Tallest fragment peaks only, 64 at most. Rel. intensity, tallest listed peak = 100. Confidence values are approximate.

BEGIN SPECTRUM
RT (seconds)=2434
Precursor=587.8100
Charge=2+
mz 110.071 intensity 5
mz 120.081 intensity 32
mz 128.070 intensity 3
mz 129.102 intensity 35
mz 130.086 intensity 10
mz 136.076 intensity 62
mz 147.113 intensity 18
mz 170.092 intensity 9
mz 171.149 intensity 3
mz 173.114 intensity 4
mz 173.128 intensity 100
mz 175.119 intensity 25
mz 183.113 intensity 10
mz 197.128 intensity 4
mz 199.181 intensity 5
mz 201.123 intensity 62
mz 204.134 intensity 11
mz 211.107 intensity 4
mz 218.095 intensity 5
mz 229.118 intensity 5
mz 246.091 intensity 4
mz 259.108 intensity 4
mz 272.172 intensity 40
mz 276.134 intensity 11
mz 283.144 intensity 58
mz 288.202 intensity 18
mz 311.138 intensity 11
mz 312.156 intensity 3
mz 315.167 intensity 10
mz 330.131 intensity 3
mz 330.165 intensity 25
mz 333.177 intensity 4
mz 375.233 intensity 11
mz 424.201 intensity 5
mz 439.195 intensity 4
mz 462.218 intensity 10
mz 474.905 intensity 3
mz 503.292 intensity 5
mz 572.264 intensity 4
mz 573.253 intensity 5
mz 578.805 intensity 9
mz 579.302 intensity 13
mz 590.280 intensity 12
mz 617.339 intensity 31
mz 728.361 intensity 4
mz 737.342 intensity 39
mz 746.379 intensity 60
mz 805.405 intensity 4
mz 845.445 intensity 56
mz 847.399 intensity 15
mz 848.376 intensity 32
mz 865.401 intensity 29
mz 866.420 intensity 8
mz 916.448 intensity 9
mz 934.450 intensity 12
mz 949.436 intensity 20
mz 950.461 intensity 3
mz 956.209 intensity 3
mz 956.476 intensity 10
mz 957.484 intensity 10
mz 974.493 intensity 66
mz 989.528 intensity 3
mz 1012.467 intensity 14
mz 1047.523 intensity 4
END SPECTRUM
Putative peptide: SLEVENQSLR (0.90)
Mods: none; Molecular formula: C48H83N15O19; Monoisotopic mass: 1173.5990 Da; Precursor error: +5.5 ppm; Protein's organism: Homo sapiens; Precursor neutral mass: 1173.605 Da
Peak annotations: 173.128: a2; 175.119: y1; 183.113: b2-18; 201.123: b2; 211.107: internal EV-18; 229.118: internal EV; 288.202: y2; 312.156: b3-18; 330.165: b3; 375.233: y3; 503.292: y4; 578.805: prec-18^2; 579.302: prec-18^2 M+1; 617.339: y5; 728.361: y6-18; 746.379: y6; 845.445: y7; 956.476: y8-18; 957.484: y8-18 M+1; 974.493: y8

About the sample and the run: Species sampled: Homo sapiens. MS2 fragmentation method: HCD.